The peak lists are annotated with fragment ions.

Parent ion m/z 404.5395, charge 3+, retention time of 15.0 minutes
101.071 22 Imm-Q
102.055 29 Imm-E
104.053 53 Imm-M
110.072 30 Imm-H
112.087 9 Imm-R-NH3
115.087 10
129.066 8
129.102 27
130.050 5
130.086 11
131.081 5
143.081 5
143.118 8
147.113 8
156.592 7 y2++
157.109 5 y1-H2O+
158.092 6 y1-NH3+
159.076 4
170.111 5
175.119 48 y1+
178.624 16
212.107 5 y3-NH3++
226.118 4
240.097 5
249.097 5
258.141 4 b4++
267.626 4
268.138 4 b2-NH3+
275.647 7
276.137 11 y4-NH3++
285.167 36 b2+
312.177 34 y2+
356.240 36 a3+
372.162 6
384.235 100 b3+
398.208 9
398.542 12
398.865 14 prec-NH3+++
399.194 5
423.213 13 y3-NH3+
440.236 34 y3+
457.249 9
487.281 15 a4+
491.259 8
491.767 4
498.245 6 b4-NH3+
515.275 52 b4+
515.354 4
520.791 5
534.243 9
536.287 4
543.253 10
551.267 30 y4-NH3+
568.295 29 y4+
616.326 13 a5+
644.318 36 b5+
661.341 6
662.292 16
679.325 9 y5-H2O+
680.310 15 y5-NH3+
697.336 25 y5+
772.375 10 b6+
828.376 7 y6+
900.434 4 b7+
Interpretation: RQVMEQQHR
Match confidence: confident, 99%
Modifications: none | Molecular formula: C48H82N20O15S | Intensity explained: 75% | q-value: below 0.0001 | From protein: Ena/VASP-like protein (Evl, P70429) | Position in protein: 139-147 | Taxon: Mus musculus | Observed mass: 1210.597 Da | Residues whose order the peaks leave open: R1-Q2

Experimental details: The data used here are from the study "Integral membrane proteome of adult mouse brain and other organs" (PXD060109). The sample is from Mus musculus. Sample conditions: genotype: wild type; material: spleen; extract: integral membrane fraction (carbonate-extracted); time: adult. enzyme=trypsin.